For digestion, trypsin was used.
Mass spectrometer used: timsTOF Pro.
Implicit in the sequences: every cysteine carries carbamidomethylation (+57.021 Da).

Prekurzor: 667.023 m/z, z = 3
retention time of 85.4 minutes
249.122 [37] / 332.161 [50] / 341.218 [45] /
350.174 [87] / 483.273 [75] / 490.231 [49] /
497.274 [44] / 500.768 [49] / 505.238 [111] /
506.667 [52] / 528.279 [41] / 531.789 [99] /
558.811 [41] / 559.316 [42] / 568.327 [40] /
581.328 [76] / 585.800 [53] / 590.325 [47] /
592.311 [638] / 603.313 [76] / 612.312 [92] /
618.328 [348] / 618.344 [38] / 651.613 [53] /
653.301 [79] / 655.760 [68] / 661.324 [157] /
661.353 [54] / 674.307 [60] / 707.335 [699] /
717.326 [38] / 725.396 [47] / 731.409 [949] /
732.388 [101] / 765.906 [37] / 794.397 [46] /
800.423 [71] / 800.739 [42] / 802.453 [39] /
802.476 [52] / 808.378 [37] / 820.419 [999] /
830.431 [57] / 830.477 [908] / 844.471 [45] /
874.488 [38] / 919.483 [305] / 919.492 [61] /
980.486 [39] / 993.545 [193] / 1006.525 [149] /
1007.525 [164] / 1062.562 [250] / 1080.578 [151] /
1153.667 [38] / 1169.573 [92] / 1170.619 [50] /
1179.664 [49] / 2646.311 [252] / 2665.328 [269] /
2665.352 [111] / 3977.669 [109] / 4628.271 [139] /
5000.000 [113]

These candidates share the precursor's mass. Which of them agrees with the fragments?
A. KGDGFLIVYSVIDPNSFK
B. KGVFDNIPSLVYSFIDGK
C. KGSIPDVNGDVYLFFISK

Choice A, KGDGFLIVYSVIDPNSFK.

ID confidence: 0.99
Peak labels: 820.419 y(7); 731.409 b(7); 830.477 b(8); 707.335 y(6); 592.311 y(5); 618.328 b(6); 1062.562 b(10)-H2O; 993.545 b(9); 1007.525 y(9) isotope; 1080.578 b(10); 1006.525 y(9); 505.238 b(5); 531.789 b(10)-H2O++; 1169.573 y(10); 350.174 internal VYS; 581.328 b(11)-H2O++; 919.492 y(8); 661.353 parent-NH3+++; 332.161 internal VYS-H2O; 1179.664 b(11); 590.325 b(11)++; 497.274 b(9)++